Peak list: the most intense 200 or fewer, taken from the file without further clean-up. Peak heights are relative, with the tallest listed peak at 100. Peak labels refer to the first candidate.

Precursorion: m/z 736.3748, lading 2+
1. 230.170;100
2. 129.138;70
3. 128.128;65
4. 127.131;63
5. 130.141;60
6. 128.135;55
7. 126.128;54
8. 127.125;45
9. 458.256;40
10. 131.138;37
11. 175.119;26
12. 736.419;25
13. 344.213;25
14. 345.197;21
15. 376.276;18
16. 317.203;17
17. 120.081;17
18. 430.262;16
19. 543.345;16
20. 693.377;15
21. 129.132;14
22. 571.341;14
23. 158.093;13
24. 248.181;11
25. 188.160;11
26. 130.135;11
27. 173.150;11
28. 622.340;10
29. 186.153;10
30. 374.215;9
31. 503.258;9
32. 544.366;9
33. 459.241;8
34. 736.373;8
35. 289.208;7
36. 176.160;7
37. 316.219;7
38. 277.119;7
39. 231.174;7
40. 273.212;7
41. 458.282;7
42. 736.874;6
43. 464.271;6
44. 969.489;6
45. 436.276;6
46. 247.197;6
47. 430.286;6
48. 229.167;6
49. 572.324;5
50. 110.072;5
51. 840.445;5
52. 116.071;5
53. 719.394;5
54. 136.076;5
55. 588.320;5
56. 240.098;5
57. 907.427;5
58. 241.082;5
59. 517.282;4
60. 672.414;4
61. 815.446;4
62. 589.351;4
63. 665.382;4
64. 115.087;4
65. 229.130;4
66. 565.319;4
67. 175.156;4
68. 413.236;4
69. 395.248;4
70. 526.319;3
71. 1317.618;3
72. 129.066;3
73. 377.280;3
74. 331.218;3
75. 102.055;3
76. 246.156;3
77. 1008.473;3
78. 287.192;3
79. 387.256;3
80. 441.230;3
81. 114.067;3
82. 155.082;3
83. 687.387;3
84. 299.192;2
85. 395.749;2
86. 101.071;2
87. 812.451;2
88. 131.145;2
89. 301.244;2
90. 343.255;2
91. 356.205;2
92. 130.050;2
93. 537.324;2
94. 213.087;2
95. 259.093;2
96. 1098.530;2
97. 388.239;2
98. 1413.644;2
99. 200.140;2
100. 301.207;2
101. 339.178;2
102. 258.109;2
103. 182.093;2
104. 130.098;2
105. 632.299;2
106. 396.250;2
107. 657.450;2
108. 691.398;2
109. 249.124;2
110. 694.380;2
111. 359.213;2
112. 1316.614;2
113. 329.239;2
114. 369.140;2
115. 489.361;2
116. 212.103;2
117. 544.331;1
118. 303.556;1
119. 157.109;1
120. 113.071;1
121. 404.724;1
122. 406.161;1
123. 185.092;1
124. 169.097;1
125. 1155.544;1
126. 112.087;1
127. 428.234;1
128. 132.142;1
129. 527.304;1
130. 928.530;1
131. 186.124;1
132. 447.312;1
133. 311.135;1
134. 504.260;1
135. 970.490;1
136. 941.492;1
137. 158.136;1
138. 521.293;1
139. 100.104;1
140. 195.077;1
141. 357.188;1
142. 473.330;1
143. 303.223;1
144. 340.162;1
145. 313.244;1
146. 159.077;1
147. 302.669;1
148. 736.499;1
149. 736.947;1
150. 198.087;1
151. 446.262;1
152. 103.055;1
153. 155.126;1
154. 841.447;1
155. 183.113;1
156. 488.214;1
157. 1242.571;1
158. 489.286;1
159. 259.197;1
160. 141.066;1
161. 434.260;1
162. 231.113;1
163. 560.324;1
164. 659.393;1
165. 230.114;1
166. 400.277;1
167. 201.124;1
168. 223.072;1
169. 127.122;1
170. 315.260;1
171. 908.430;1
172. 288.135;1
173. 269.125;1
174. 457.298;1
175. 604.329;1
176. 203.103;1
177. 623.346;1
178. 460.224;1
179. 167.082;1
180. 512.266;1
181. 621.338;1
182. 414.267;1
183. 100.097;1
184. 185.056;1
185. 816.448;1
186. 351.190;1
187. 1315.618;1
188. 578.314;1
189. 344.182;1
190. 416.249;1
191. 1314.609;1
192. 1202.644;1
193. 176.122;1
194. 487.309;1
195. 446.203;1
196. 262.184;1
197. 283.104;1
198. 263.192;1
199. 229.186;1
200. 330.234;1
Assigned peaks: 175.12 y1 +R; 246.16 y2 +A; 374.22 y3 +Q; 503.26 y4 +E; 632.30 y5 +E; 907.43 y8 +GAF; 1008.47 y9 +T; 1155.54 y10 +F; 317.20 b1 +(tmt)-S; 464.27 b2 +F; 565.32 b3 +T; 622.34 b4 +G; 693.38 b5 +A; 840.45 b6 +F; 969.49 b7 +E; 1098.53 b8 +E; 157.11 y1-H2O; 158.09 y1-NH3; 229.13 y2-NH3; 356.21 y3-H2O; 357.19 y3-NH3; 446.26 b2-H2O; 604.33 b4-H2O; 289.21 a1; 436.28 a2; 537.32 a3; 665.38 a5; 812.45 a6; 941.49 a7; 736.37 parent++; 212.10 TGA-H2O internal; 230.11 TGA internal; 406.16 FEE internal; 101.07 imm. Q; 102.06 imm. E; 112.09 imm. R-NH3; 120.08 imm. F; 230.17 intact tag; 126.13 reporter; 127.12 reporter; 127.13 reporter; 127.13 reporter; 128.13 reporter; 128.14 reporter; 129.13 reporter; 129.14 reporter; 130.14 reporter; 130.14 reporter; 131.14 reporter; 131.15 reporter; 132.14 reporter isotope; 176.12 y1 isotope; 231.17 intact tag isotope; 504.26 y4 isotope; 623.35 b4 isotope; 694.38 b5 isotope; 736.87 parent++ isotope; 841.45 b6 isotope; 908.43 y8 isotope; 970.49 b7 isotope
Peptide call: (tmt)-SFTGAFEEQAR
Confidence: 99%
Modifications: a TMT 6/10/11-plex tag on the N-terminus
Explained intensity: 62%
Neutral mass: 1470.735 Da

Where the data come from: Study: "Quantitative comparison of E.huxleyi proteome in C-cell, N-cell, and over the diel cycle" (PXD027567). Source organism: Emiliania huxleyi. Quantitative TMT proteomics of whole-cell Emiliania huxleyi proteome over a 24 hour light/dark cycle, and comparing calcifying C-cells with non-calcifying N-cells. The design samples time points across the diel cycle. Proteins were cut into peptides with trypsin. Note that the data were acquired on Q Exactive HF with HCD fragmentation.